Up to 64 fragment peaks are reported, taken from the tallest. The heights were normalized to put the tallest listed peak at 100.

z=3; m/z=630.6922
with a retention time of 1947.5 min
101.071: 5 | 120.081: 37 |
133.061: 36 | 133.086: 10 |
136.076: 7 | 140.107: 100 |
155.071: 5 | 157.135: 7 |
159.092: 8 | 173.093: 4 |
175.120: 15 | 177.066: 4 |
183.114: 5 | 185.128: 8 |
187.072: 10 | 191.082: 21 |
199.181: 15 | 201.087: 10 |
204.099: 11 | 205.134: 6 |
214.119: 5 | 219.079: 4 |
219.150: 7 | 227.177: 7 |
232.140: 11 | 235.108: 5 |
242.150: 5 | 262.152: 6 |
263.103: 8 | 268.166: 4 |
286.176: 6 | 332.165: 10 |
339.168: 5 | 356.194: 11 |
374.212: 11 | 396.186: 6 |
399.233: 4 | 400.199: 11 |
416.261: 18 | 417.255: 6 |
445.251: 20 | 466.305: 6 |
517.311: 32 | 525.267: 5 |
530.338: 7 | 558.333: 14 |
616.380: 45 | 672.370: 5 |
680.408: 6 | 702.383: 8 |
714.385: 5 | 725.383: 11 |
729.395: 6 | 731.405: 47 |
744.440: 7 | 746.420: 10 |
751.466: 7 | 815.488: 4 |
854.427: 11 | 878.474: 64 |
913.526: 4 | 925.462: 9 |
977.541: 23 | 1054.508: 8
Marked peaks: y_1 (175.120) | y_2 (232.140) | y_3 (416.261) | y_4 (517.311) | y_5 (616.380) | y_6 (731.405) | y_7 (878.474) | y_8 (977.541) | b_2 (227.177) | b_3 (374.212) | b_4 (445.251) | b_5 (558.333) | b_6 (672.370) | b_7 (729.395) | b_8 (913.526) | y_3-NH3 (399.233) | y_6-NH3 (714.385) | b_3-H2O (356.194) | a_2 (199.181) | a_4 (417.255) | a_5 (530.338) | AI-CO internal (157.135) | AI internal (185.128) | M(+15.99)A internal (219.079) | FD-CO internal (235.108) | GK(+56.03) internal (242.150) | FD internal (263.103) | TK(+56.03)-H2O internal (268.166) | TK(+56.03) internal (286.176) | LM(+15.99)A internal (332.165) | Imm-F (120.081)
Peptide matches: {"ILM(+15.99)AINGK(+56.03)VFDVTK(+56.03)GR": "90%"}
Chemical formula: C85H144N22O24S; Precursor error: +5.5 ppm; Backbone bonds with an ion: 14 of 15; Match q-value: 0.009; Protein match: Membrane-associated progesterone receptor component 1 (PGRMC1, O00264); Position in protein: 89-104; Protein's organism: Homo sapiens; Stretches of unproven order: none

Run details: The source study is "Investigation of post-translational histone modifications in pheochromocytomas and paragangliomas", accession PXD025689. Sample origin: Homo sapiens. Sample details: extract: histone enrichment, propionylation and phenyl isocyanate derivatisation. Cleaved with trypsin. Analysis was carried out on Q Exactive HF.